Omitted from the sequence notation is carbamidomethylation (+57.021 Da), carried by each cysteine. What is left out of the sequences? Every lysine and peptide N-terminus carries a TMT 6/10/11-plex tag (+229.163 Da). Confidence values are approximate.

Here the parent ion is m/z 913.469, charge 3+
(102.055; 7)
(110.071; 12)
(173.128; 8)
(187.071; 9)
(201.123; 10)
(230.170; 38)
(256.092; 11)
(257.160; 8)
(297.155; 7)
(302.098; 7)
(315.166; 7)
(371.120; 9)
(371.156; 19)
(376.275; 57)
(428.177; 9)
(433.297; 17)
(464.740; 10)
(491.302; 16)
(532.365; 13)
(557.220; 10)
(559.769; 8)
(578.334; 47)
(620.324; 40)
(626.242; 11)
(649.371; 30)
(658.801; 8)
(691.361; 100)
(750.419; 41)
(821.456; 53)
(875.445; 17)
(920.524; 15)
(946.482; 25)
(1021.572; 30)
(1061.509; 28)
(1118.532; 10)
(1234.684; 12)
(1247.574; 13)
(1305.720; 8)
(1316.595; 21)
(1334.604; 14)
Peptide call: FQDAPSADGESVAGGVTVATASDK
Assignment confidence: confident
Next best: none
Modified residues: only the fixed ones | Theoretical neutral mass: 2737.3812 Da | Cleavages seen: 18 of 23 | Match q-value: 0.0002 | From protein: Calpastatin (Cast, P27321)
Annotated peaks: b4 = 691.361; y1 = 376.275; y6 = 821.456; y3 = 578.334; y5 = 750.419; b3 = 620.324; intact tag = 230.170; y4 = 649.371; y8 = 1021.572; b8 = 1061.509; b7 = 946.482; b11-H2O = 1316.595; internal-DAPS = 371.156; b6 = 875.445; y2 = 491.302; y7 = 920.524; b11 = 1334.604; b10 = 1247.574; y11 = 1234.684; internal-VT = 201.123; internal-PSADGE = 557.220; b9 = 1118.532; internal-DA = 187.071; internal-PSADG = 428.177; y12 = 1305.720; internal-VT-CO = 173.128; Imm-E = 102.055; internal-SVAG = 315.166; internal-DGE = 302.098

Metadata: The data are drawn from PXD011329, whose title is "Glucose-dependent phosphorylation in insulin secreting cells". The sample was obtained from Rattus norvegicus. Sample conditions: strain: INS-1E; material: cell lysate; medium: Krebs-Ringer bicarbonate HEPES buffer; extract: TiO2 phosphopeptide-enriched; multiplexed conditions: high glucose 16.7 mM and low glucose 2.5 mM at 5, 30 and 60 min. Digestion: trypsin. Mass spectrometer used: LTQ Orbitrap Elite.